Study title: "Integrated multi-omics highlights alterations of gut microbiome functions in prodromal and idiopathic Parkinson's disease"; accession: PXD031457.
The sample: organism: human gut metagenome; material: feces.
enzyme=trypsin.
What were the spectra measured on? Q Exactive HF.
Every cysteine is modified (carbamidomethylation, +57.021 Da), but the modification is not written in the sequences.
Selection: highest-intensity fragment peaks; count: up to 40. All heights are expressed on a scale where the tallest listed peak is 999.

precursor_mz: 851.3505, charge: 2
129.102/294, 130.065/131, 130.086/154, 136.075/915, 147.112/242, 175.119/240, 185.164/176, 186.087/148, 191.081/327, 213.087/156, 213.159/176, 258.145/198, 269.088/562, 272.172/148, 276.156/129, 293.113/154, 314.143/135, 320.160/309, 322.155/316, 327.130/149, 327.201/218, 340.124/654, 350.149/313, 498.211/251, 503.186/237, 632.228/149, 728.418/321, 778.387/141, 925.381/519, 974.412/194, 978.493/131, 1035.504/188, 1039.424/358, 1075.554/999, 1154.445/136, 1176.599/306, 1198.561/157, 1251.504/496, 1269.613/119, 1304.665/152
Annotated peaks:
- 175.119: y1 +R
- 498.211: y3 +YC
- 925.381: y7
- 1039.424: y8 +N
- 1154.445: y9 +D
- 1251.504: y10 +P
- 350.149: b2 +YW
- 322.155: a2
- 327.130: int(PDN)
- 136.075: Imm-Y
Best candidate: YWTPDNPTNDYCR
Reliability: 99%
Lower-ranked matches: none
Theoretical neutral mass: 1700.6889 Da
Precursor mass error: -1.5 ppm
Bonds covered: 7 of 12
Measured neutral mass: 1700.686 Da